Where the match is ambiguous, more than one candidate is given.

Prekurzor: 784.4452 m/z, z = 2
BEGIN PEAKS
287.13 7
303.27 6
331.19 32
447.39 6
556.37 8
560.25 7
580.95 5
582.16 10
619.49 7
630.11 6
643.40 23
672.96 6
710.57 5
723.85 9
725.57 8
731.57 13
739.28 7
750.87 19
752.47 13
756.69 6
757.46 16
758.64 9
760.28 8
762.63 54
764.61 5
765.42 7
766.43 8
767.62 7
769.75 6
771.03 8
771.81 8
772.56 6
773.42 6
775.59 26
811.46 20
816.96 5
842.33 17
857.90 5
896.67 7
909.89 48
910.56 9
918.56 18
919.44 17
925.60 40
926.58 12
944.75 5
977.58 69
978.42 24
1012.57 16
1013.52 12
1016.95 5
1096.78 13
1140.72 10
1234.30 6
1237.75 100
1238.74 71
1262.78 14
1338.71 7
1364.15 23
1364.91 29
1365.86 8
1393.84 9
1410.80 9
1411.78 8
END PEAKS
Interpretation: [TMT6plex]-TPQSPAPC[Carbamidomethyl]VLLR, probability 99%
Modifications: a TMT 6/10/11-plex tag on the N-terminus and carbamidomethylation on C8; Theoretical neutral mass: 1566.8755 Da; Share of listed intensity explained: 42%; Cleavages seen: 6 of 11; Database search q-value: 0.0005; Protein match: FH1/FH2 domain-containing protein 1 (FHOD1, Q9Y613); Position in protein: 495-506
Peak annotations:
303.27,a1
331.19,b1
556.37,b3
619.49,y11^2
643.40,b4
757.46,y6
758.64,y6 13C
775.59,precursor-H2O^2
811.46,b6
925.60,y8
926.58,y8 13C
1012.57,y9
1013.52,y9 13C
1140.72,y10
1237.75,y11
1238.74,y11 13C
1262.78,b10-H2O
1393.84,b11

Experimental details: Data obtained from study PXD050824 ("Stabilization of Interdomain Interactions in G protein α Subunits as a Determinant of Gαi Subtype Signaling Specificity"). The sample under study is from Homo sapiens. Digestion protease: trypsin. Instrument: Orbitrap Fusion, CID. Fragment m/z values are accurate only to about 0.5.